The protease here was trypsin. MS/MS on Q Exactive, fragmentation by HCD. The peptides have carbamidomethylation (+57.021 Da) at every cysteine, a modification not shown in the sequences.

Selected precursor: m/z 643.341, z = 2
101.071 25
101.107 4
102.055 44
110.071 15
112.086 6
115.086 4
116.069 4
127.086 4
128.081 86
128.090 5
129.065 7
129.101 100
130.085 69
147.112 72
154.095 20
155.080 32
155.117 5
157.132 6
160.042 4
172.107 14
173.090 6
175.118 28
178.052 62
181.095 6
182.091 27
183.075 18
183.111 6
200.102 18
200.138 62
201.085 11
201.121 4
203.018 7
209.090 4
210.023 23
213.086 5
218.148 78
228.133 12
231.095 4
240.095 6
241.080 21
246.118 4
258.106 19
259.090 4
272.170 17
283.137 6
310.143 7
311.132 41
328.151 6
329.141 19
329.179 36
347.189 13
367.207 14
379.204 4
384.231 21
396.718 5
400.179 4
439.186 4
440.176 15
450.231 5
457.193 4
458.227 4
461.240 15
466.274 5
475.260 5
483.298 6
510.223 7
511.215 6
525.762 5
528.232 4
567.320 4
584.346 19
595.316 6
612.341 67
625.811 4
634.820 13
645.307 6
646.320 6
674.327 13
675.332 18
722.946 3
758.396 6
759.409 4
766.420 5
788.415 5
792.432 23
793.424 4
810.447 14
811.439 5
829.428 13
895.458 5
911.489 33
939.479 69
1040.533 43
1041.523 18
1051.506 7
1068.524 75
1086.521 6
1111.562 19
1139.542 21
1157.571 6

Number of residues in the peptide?
Its length is 11 residues.

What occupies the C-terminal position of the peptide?
That is lysine (K).

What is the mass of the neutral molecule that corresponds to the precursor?
(m/z − 1.00728) × 2 = 1284.667 Da.

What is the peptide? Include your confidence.
NIRVEPTEEAK
Reliability: 0.90

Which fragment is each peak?
101.107: imm. K
102.055: imm. E
112.086: imm. R-NH3
129.101: y1-H2O
130.085: y1-NH3
147.112: y1
173.090: int(EA-CO)
183.075: int(EA-H2O)
200.138: a2
201.085: int(EA)
201.121: y2-NH3
213.086: int(TE-H2O)
218.148: y2
228.133: b2
231.095: int(TE)
241.080: int(EE-H2O)
259.090: int(EE)
329.179: y3-H2O
347.189: y3
367.207: b3-NH3
384.231: b3
396.718: b7-H2O(2+)
457.193: int(EPTE)
458.227: y4-H2O
461.240: b8-H2O(2+)
466.274: b4-NH3
483.298: b4
525.762: b9-H2O(2+)
584.346: a5
595.316: b5-NH3
612.341: b5
634.820: precursor-NH3(2+)
674.327: y6
792.432: b7-H2O
793.424: b7-NH3
810.447: b7
911.489: a8
939.479: b8
1040.533: y9-H2O
1041.523: y9-NH3
1051.506: b9-NH3
1068.524: b9

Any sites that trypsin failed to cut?
The sequence shows 1: after R3.

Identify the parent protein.
DNA-directed RNA polymerase subunit beta' (rpoC, Q8CJT1), residues 1252 to 1262.

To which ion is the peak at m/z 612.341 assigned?
mz=612.341; ion=b5; description=the first 5 residues (NIRVE), charge 1+